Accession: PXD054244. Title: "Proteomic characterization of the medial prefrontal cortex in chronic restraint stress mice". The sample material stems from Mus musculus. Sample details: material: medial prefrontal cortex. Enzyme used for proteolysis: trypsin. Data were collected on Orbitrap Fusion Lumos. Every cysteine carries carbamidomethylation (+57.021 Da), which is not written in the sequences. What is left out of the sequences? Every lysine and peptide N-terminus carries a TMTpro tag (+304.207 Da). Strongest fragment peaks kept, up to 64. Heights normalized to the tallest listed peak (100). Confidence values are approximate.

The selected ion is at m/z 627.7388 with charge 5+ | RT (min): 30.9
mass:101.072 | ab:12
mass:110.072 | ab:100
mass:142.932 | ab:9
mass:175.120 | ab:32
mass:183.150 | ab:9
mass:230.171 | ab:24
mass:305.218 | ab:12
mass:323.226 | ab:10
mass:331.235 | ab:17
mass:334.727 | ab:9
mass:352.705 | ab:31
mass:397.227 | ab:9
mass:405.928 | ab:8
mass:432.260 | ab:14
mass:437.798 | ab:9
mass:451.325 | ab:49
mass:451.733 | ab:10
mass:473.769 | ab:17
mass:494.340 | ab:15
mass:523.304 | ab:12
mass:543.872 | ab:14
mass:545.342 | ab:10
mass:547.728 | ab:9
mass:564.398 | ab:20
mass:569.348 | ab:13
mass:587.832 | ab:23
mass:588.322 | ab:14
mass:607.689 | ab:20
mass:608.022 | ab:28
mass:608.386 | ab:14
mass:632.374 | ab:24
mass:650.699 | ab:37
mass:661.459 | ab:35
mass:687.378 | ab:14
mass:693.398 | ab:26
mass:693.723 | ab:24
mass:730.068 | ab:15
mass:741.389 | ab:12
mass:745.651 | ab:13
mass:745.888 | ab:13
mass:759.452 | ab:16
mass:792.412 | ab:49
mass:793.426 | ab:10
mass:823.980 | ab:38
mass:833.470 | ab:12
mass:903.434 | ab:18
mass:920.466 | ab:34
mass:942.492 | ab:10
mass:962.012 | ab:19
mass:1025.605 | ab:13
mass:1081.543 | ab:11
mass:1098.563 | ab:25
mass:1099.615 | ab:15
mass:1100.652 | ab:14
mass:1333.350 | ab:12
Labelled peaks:
110.072: Imm-H
792.412: y7
650.699: b11^3
920.466: y8
175.120: y1
352.705: b3^2
608.022: b10^3 iso1
632.374: y6
587.832: b7^2
607.689: b10^3
903.434: y8-NH3
473.769: b5^2
687.378: b3-NH3
432.260: y4
569.348: b9^3
305.218: cleaved tag
101.072: Imm-Q
523.304: b6^2
545.342: y5
451.733: y8-H2O^2
Rank 1: RQDLEVEVKDEQHQCSLGSLR
Estimated confidence: 0.99
PTMs: only the fixed ones
Monoisotopic mass: 3133.6435 Da
Share of listed intensity explained: 47%
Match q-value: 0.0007
Protein: Extended synaptotagmin-2 (Esyt2, Q3TZZ7)
Organism: Mus musculus
Observed mass: 3133.658 Da